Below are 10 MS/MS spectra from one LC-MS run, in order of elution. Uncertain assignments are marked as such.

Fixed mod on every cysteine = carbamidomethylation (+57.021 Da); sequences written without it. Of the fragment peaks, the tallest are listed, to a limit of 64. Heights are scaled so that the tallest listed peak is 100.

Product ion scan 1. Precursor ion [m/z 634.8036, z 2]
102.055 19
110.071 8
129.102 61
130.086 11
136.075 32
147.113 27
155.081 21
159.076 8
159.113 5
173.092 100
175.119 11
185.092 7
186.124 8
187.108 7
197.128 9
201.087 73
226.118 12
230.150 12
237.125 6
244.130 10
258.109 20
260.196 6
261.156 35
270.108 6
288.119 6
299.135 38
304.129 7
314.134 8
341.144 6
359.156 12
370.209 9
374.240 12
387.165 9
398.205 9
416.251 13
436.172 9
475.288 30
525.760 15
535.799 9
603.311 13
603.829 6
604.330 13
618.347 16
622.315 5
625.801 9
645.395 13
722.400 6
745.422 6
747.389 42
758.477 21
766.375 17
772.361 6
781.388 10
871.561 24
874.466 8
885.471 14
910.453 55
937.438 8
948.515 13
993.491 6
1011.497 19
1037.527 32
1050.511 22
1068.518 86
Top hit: AEGTYEE[+14.0157]TLNK
ID confidence: possible, 45%
Other possibilities: AEGTYE[+14.0157]ETLNK (possible, 45%)
Ion assignments for the leading candidate:
102.055 19 immonium E
110.071 8 ?
129.102 61 y1-H2O
130.086 11 y1-NH3
136.075 32 immonium Y
147.113 27 y1
155.081 21 ?
159.076 8 internal-GT
159.113 5 ?
173.092 100 a2
175.119 11 ?
185.092 7 ?
186.124 8 ?
187.108 7 ?
197.128 9 ?
201.087 73 b2
226.118 12 ?
230.150 12 ?
237.125 6 ?
244.130 10 y2-NH3
258.109 20 b3
260.196 6 ?
261.156 35 y2
270.108 6 internal-EGT-H2O
288.119 6 internal-EGT
299.135 38 ?
304.129 7 ?
314.134 8 ?
341.144 6 b4-H2O
359.156 12 b4
370.209 9 ?
374.240 12 y3
387.165 9 ?
398.205 9 ?
416.251 13 ?
436.172 9 internal-YEE[+14.0157]
475.288 30 y4
525.760 15 y9-H2O(2+)
535.799 9 ?
603.311 13 ?
603.829 6 ?
604.330 13 ?
618.347 16 y5
622.315 5 ?
625.801 9 precursor-H2O(2+)
645.395 13 ?
722.400 6 ?
745.422 6 ?
747.389 42 y6
758.477 21 ?
766.375 17 ?
772.361 6 ?
781.388 10 ?
871.561 24 ?
874.466 8 ?
885.471 14 ?
910.453 55 y7
937.438 8 ?
948.515 13 ?
993.491 6 y8-H2O
1011.497 19 y8
1037.527 32 ?
1050.511 22 y9-H2O
1068.518 86 y9

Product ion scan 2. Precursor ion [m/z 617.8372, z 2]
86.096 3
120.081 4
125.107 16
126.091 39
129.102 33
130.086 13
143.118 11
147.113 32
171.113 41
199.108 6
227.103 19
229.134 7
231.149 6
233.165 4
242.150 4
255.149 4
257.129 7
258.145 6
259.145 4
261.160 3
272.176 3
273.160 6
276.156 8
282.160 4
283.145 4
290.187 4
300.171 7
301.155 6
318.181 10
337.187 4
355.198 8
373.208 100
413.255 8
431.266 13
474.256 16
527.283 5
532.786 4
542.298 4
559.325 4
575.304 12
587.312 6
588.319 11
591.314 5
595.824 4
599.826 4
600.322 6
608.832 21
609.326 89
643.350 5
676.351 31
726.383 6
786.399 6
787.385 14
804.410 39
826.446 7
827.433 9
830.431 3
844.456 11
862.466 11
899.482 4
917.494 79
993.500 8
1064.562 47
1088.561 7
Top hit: [+42.0106]-KFLQTTTPEK
ID confidence: probable, 90%
Bond coverage: 9 of 9; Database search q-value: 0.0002; Order not fixed by the main ion series: none
Ion assignments:
86.096 3 immonium L/I
120.081 4 immonium F
125.107 16 ?
126.091 39 ?
129.102 33 y1-H2O
130.086 13 y1-NH3
143.118 11 a1
147.113 32 y1
171.113 41 b1
199.108 6 internal-TP
227.103 19 internal-PE
229.134 7 ?
231.149 6 ?
233.165 4 internal-FL-CO
242.150 4 internal-LQ
255.149 4 ?
257.129 7 ?
258.145 6 y2-H2O
259.145 4 ?
261.160 3 internal-FL
272.176 3 ?
273.160 6 ?
276.156 8 y2
282.160 4 ?
283.145 4 ?
290.187 4 a2
300.171 7 b2-H2O
301.155 6 b2-NH3
318.181 10 b2
337.187 4 ?
355.198 8 y3-H2O
373.208 100 y3
413.255 8 b3-H2O
431.266 13 b3
474.256 16 y4
527.283 5 ?
532.786 4 y9(2+)
542.298 4 b4-NH3
559.325 4 b4
575.304 12 y5
587.312 6 ?
588.319 11 ?
591.314 5 ?
595.824 4 ?
599.826 4 ?
600.322 6 ?
608.832 21 precursor-H2O(2+)
609.326 89 precursor-NH3(2+)
643.350 5 b5-NH3
676.351 31 y6
726.383 6 ?
786.399 6 y7-H2O
787.385 14 y7-NH3
804.410 39 y7
826.446 7 ?
827.433 9 ?
830.431 3 ?
844.456 11 b7-H2O
862.466 11 b7
899.482 4 y8-H2O
917.494 79 y8
993.500 8 ?
1064.562 47 y9
1088.561 7 b9

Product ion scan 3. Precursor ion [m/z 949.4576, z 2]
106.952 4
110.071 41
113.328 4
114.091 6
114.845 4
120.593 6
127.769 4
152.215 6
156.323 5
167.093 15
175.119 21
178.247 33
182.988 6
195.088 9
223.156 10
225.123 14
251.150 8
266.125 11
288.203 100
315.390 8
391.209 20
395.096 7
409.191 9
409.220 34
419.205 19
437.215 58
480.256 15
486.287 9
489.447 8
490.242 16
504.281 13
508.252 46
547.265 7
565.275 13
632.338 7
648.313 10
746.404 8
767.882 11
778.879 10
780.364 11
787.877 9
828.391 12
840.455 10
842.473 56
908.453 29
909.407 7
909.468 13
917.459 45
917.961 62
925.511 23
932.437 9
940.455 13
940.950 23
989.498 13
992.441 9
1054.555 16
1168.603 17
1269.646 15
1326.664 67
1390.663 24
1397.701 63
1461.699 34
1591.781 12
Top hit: [+42.0106]-VTGHAGTNEM[+15.9949]PLQTDLR
ID confidence: probable, 85%
Bond coverage: 11 of 16; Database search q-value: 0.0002; Order not fixed by the main ion series: V1-T2, G3-H4, T7-N8, P11-L12, T14-D15
Ion assignments:
106.952 4 ?
110.071 41 immonium H
113.328 4 ?
114.091 6 a1
114.845 4 ?
120.593 6 ?
127.769 4 ?
152.215 6 ?
156.323 5 ?
167.093 15 internal-GH-CO
175.119 21 y1
178.247 33 ?
182.988 6 ?
195.088 9 internal-GH
223.156 10 ?
225.123 14 b2-H2O
251.150 8 ?
266.125 11 internal-GHA
288.203 100 y2
315.390 8 ?
391.209 20 ?
395.096 7 ?
409.191 9 ?
409.220 34 a4
419.205 19 b4-H2O
437.215 58 b4
480.256 15 a5
486.287 9 ?
489.447 8 ?
490.242 16 b5-H2O
504.281 13 y4
508.252 46 b5
547.265 7 b6-H2O
565.275 13 b6
632.338 7 y5
648.313 10 b7-H2O
746.404 8 ?
767.882 11 ?
778.879 10 ?
780.364 11 b8
787.877 9 ?
828.391 12 y15(2+)
840.455 10 ?
842.473 56 y7
908.453 29 ?
909.407 7 b9
909.468 13 ?
917.459 45 precursor-CH4SO(2+)
917.961 62 precursor-CH4SO(2+) 13C
925.511 23 y8-CH4SO
932.437 9 ?
940.455 13 precursor-H2O(2+)
940.950 23 precursor-NH3(2+)
989.498 13 ?
992.441 9 b10-CH4SO
1054.555 16 y9-CH4SO
1168.603 17 y10-CH4SO
1269.646 15 y11-CH4SO
1326.664 67 y12-CH4SO
1390.663 24 y12
1397.701 63 y13-CH4SO
1461.699 34 y13
1591.781 12 y15-CH4SO

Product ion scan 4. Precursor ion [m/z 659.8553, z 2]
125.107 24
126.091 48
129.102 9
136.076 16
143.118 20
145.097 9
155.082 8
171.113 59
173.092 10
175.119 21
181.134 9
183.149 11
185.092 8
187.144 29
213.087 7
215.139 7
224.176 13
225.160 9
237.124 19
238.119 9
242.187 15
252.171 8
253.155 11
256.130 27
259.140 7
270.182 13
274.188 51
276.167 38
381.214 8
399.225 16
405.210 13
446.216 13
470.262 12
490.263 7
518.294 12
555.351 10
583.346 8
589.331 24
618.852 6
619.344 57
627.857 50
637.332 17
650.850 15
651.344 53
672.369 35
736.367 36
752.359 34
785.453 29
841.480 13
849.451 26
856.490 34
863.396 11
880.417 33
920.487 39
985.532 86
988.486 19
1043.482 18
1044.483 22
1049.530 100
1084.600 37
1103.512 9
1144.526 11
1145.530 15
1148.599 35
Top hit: [+42.0106]-KVEAIM[+15.9949]AIETR
ID confidence: probable, 90%
Bond coverage: 10 of 10; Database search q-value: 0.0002; Order not fixed by the main ion series: none
Ion assignments:
125.107 24 ?
126.091 48 ?
129.102 9 ?
136.076 16 ?
143.118 20 a1
145.097 9 ?
155.082 8 ?
171.113 59 b1
173.092 10 ?
175.119 21 y1
181.134 9 ?
183.149 11 ?
185.092 8 ?
187.144 29 ?
213.087 7 ?
215.139 7 ?
224.176 13 ?
225.160 9 ?
237.124 19 ?
238.119 9 ?
242.187 15 a2
252.171 8 b2-H2O
253.155 11 b2-NH3
256.130 27 ?
259.140 7 y2-NH3
270.182 13 b2
274.188 51 ?
276.167 38 y2
381.214 8 b3-H2O
399.225 16 b3
405.210 13 y3
446.216 13 ?
470.262 12 b4
490.263 7 ?
518.294 12 y4
555.351 10 a5
583.346 8 b5
589.331 24 y5
618.852 6 ?
619.344 57 ?
627.857 50 precursor-CH4SO(2+)
637.332 17 ?
650.850 15 precursor-H2O(2+)
651.344 53 precursor-NH3(2+)
672.369 35 y6-CH4SO
736.367 36 y6
752.359 34 ?
785.453 29 y7-CH4SO
841.480 13 ?
849.451 26 y7
856.490 34 y8-CH4SO
863.396 11 ?
880.417 33 ?
920.487 39 y8
985.532 86 y9-CH4SO
988.486 19 ?
1043.482 18 ?
1044.483 22 ?
1049.530 100 y9
1084.600 37 y10-CH4SO
1103.512 9 ?
1144.526 11 ?
1145.530 15 ?
1148.599 35 y10

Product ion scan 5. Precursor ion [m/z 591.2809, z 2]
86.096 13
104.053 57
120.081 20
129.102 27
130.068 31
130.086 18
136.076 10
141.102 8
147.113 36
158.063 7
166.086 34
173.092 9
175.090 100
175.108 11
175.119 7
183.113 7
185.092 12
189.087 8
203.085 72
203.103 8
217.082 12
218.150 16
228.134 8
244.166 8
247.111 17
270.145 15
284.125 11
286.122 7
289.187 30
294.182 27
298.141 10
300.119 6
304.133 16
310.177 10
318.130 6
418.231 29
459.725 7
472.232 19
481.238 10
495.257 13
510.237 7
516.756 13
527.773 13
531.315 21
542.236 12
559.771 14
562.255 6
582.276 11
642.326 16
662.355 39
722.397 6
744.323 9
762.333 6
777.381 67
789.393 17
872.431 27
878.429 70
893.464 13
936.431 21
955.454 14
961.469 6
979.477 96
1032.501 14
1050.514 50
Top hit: no peptide assigned

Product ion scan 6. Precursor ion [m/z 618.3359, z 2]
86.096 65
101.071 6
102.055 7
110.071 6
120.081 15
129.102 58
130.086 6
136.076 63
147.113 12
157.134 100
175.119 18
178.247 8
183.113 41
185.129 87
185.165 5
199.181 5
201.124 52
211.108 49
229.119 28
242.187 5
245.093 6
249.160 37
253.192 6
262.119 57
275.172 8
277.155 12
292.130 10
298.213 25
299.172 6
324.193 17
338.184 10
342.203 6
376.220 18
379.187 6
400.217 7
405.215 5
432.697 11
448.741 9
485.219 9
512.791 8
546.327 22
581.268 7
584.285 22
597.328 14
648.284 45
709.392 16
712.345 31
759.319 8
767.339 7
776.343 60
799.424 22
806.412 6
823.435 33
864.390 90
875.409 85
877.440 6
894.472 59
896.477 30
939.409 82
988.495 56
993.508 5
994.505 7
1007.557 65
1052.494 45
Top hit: [+42.0106]-SVLANYGITGAK
ID confidence: likely, 80%
Ion assignments:
86.096 65 immonium L/I
101.071 6 ?
102.055 7 a1
110.071 6 ?
120.081 15 ?
129.102 58 y1-H2O
130.086 6 y1-NH3
136.076 63 immonium Y
147.113 12 y1
157.134 100 ?
175.119 18 ?
178.247 8 ?
183.113 41 ?
185.129 87 ?
185.165 5 ?
199.181 5 ?
201.124 52 a2
211.108 49 b2-H2O
229.119 28 b2
242.187 5 ?
245.093 6 ?
249.160 37 ?
253.192 6 ?
262.119 57 ?
275.172 8 y3
277.155 12 ?
292.130 10 ?
298.213 25 ?
299.172 6 internal-LAN
324.193 17 b3-H2O
338.184 10 ?
342.203 6 b3
376.220 18 y4
379.187 6 ?
400.217 7 ?
405.215 5 ?
432.697 11 ?
448.741 9 ?
485.219 9 ?
512.791 8 ?
546.327 22 y6
581.268 7 ?
584.285 22 ?
597.328 14 ?
648.284 45 ?
709.392 16 y7
712.345 31 ?
759.319 8 ?
767.339 7 ?
776.343 60 ?
799.424 22 ?
806.412 6 y8-NH3
823.435 33 y8
864.390 90 ?
875.409 85 ?
877.440 6 y9-NH3
894.472 59 y9
896.477 30 ?
939.409 82 ?
988.495 56 ?
993.508 5 ?
994.505 7 ?
1007.557 65 y10
1052.494 45 ?

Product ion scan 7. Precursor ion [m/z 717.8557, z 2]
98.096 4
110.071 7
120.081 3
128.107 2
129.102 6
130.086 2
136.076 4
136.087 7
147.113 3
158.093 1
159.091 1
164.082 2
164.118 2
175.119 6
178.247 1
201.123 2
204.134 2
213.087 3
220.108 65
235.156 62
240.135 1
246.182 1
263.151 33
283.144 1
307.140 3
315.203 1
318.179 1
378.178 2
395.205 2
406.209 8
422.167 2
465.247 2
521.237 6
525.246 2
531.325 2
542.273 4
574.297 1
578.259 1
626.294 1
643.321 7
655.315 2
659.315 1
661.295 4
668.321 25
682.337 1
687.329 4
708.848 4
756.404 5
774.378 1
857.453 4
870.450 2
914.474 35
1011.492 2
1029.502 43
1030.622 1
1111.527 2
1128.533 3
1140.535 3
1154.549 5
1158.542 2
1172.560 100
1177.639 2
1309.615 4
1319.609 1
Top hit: [+26.0157]-IHEDGTITFGYR
ID confidence: probable, 90%
Bond coverage: 9 of 11; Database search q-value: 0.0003; Order not fixed by the main ion series: I1-H2, G10-Y11
Ion assignments:
98.096 4 ?
110.071 7 immonium H
120.081 3 immonium F
128.107 2 ?
129.102 6 ?
130.086 2 ?
136.076 4 immonium Y
136.087 7 ?
147.113 3 ?
158.093 1 y1-NH3
159.091 1 ?
164.082 2 ?
164.118 2 ?
175.119 6 y1
178.247 1 ?
201.123 2 ?
204.134 2 ?
213.087 3 ?
220.108 65 ?
235.156 62 ?
240.135 1 ?
246.182 1 ?
263.151 33 ?
283.144 1 ?
307.140 3 ?
315.203 1 ?
318.179 1 ?
378.178 2 y3-NH3
395.205 2 y3
406.209 8 b3
422.167 2 ?
465.247 2 ?
521.237 6 b4
525.246 2 y4-NH3
531.325 2 ?
542.273 4 y4
574.297 1 ?
578.259 1 b5
626.294 1 y5-NH3
643.321 7 y5
655.315 2 ?
659.315 1 ?
661.295 4 b6-H2O
668.321 25 ?
682.337 1 ?
687.329 4 ?
708.848 4 precursor-H2O(2+)
756.404 5 y6
774.378 1 b7-H2O
857.453 4 y7
870.450 2 ?
914.474 35 y8
1011.492 2 y9-H2O
1029.502 43 y9
1030.622 1 ?
1111.527 2 ?
1128.533 3 ?
1140.535 3 y10-H2O
1154.549 5 ?
1158.542 2 y10
1172.560 100 ?
1177.639 2 ?
1309.615 4 ?
1319.609 1 ?

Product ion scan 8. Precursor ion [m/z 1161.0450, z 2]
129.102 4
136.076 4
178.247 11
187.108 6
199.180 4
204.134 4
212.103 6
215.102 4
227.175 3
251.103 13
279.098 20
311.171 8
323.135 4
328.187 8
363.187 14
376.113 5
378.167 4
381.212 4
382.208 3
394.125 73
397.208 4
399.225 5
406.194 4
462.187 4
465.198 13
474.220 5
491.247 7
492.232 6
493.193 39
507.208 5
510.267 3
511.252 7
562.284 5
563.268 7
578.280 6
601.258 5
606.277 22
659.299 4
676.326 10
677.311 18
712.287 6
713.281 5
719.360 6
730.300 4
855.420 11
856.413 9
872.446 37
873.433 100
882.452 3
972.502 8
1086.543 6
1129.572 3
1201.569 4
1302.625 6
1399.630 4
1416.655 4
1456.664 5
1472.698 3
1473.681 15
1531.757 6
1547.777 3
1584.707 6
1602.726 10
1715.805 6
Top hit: DYDVLIEGNTDNVPVN[+0.9840]AQSEK
ID confidence: likely, 65%
Other possibilities: DYDVLIEGNTDNVPVNAQ[+0.9840]SEK (unlikely, 30%)
Ion assignments for the leading candidate:
129.102 4 y1-H2O
136.076 4 immonium Y
178.247 11 ?
187.108 6 internal-DV-CO
199.180 4 internal-LI-CO
204.134 4 ?
212.103 6 ?
215.102 4 internal-DV
227.175 3 internal-LI
251.103 13 a2
279.098 20 b2
311.171 8 internal-NVP
323.135 4 ?
328.187 8 internal-DVL
363.187 14 y3
376.113 5 b3-H2O
378.167 4 internal-YDV
381.212 4 ?
382.208 3 ?
394.125 73 b3
397.208 4 ?
399.225 5 ?
406.194 4 ?
462.187 4 ?
465.198 13 a4
474.220 5 y4-NH3
491.247 7 y4
492.232 6 ?
493.193 39 b4
507.208 5 ?
510.267 3 ?
511.252 7 internal-PVN[+0.9840]AQ
562.284 5 y5
563.268 7 ?
578.280 6 a5
601.258 5 ?
606.277 22 b5
659.299 4 y6-H2O
676.326 10 ?
677.311 18 y6
712.287 6 ?
713.281 5 ?
719.360 6 b6
730.300 4 ?
855.420 11 y8-H2O
856.413 9 y8-NH3
872.446 37 ?
873.433 100 y8
882.452 3 ?
972.502 8 y9
1086.543 6 y10
1129.572 3 ?
1201.569 4 y11
1302.625 6 y12
1399.630 4 y13-NH3
1416.655 4 y13
1456.664 5 y14-NH3
1472.698 3 ?
1473.681 15 y14
1531.757 6 ?
1547.777 3 ?
1584.707 6 y15-H2O
1602.726 10 y15
1715.805 6 y16

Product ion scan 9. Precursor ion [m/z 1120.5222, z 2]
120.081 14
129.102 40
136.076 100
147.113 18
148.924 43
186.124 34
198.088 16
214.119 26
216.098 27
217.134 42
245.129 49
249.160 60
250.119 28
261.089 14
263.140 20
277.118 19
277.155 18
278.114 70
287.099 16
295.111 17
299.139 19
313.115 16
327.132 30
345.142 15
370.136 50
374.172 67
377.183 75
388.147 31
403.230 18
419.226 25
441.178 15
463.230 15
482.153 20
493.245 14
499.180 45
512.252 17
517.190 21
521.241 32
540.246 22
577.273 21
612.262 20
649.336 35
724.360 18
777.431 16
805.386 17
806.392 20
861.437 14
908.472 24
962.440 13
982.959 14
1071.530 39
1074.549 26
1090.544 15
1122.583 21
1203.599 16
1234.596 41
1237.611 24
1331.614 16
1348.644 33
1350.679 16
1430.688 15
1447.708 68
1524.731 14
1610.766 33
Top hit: NYMEYIWDGSTLTMLGAGSK with an M+3 precursor
ID confidence: likely, 65%
Ion assignments:
120.081 14 ?
129.102 40 y1-H2O
136.076 100 immonium Y
147.113 18 y1
148.924 43 ?
186.124 34 ?
198.088 16 ?
214.119 26 ?
216.098 27 ?
217.134 42 ?
245.129 49 ?
249.160 60 ?
250.119 28 a2
261.089 14 b2-NH3
263.140 20 ?
277.118 19 ?
277.155 18 ?
278.114 70 b2
287.099 16 ?
295.111 17 ?
299.139 19 ?
313.115 16 ?
327.132 30 ?
345.142 15 ?
370.136 50 ?
374.172 67 ?
377.183 75 ?
388.147 31 ?
403.230 18 ?
419.226 25 y5
441.178 15 ?
463.230 15 ?
482.153 20 ?
493.245 14 ?
499.180 45 ?
512.252 17 ?
517.190 21 ?
521.241 32 ?
540.246 22 ?
577.273 21 ?
612.262 20 ?
649.336 35 ?
724.360 18 ?
777.431 16 ?
805.386 17 ?
806.392 20 ?
861.437 14 ?
908.472 24 ?
962.440 13 ?
982.959 14 ?
1071.530 39 ?
1074.549 26 ?
1090.544 15 ?
1122.583 21 y12
1203.599 16 ?
1234.596 41 ?
1237.611 24 y13
1331.614 16 ?
1348.644 33 ?
1350.679 16 ?
1430.688 15 ?
1447.708 68 ?
1524.731 14 ?
1610.766 33 ?

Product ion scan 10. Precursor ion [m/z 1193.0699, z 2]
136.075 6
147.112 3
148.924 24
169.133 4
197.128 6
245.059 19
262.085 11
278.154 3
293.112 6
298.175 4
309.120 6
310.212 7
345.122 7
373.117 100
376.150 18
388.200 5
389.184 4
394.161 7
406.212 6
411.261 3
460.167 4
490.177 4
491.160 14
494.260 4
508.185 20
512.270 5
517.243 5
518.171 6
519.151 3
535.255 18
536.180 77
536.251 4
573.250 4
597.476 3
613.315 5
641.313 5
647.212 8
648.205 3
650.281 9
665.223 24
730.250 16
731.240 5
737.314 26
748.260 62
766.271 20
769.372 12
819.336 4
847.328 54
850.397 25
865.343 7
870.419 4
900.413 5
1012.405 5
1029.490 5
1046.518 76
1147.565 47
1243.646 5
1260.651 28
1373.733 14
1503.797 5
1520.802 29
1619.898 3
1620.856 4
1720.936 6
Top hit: M[+15.9949]N[-17.0265]QYETVFILTPVLSDEQMK
ID confidence: possible, 40%
Other possibilities: M[+15.9949]NQ[-17.0265]YETVFILTPVLSDEQMK (unlikely, 35%)
Ion assignments for the leading candidate:
136.075 6 immonium Y
147.112 3 y1
148.924 24 ?
169.133 4 internal-PV-CO
197.128 6 internal-PV
245.059 19 b2
262.085 11 ?
278.154 3 y2
293.112 6 internal-YE
298.175 4 internal-TPV
309.120 6 b3-CH4SO
310.212 7 internal-PVL
345.122 7 a3
373.117 100 b3
376.150 18 internal-YET-H2O
388.200 5 y3-H2O
389.184 4 y3-NH3
394.161 7 internal-YET
406.212 6 y3
411.261 3 internal-LTPV
460.167 4 internal-SDEQ
490.177 4 ?
491.160 14 ?
494.260 4 ?
508.185 20 a4
512.270 5 internal-PVLSD
517.243 5 y4-H2O
518.171 6 b4-H2O
519.151 3 b4-NH3
535.255 18 y4
536.180 77 b4
536.251 4 ?
573.250 4 ?
597.476 3 ?
613.315 5 ?
641.313 5 internal-PVLSDE
647.212 8 b5-H2O
648.205 3 ?
650.281 9 y5
665.223 24 b5
730.250 16 ?
731.240 5 ?
737.314 26 y6
748.260 62 b6-H2O
766.271 20 b6
769.372 12 ?
819.336 4 ?
847.328 54 b7-H2O
850.397 25 y7
865.343 7 b7
870.419 4 ?
900.413 5 ?
1012.405 5 b8
1029.490 5 y9-NH3
1046.518 76 y9
1147.565 47 y10
1243.646 5 ?
1260.651 28 y11
1373.733 14 y12
1503.797 5 ?
1520.802 29 y13
1619.898 3 ?
1620.856 4 ?
1720.936 6 ?

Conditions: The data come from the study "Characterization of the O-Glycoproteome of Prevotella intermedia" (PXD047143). This one is from Prevotella intermedia ATCC 25611 = DSM 20706. Sample conditions: strain: ATCC 25611. The proteins were cleaved with trypsin. Mass spectrometer used: Orbitrap Fusion Lumos.